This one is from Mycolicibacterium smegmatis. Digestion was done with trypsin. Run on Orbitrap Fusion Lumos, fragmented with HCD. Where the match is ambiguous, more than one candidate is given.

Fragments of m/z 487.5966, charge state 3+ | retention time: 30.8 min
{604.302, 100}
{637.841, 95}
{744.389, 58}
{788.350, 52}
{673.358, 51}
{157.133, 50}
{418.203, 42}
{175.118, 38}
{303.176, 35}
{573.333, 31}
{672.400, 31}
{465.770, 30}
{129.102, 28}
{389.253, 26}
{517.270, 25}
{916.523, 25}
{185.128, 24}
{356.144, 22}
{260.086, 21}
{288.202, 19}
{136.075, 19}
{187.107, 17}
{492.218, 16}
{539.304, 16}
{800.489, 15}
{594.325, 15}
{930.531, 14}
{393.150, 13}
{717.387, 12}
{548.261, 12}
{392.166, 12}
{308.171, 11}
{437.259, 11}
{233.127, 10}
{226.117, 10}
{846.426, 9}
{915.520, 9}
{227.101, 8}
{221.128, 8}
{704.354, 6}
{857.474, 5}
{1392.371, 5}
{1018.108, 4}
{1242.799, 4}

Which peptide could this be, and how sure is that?
KFIPEEISVQDR, secure

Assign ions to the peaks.
175.12  y1
356.14  internal PEE
389.25  b3
418.20  y3
517.27  y4
604.30  y5
717.39  y6
744.39  b6
846.43  y7
857.47  b7

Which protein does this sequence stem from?
Cytochrome bc1 complex Rieske iron-sulfur subunit (qcrA, I7GD61), residues 153 to 164 (not unique: other genes encoding it, 1).

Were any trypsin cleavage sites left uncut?
The count is 1, after K1.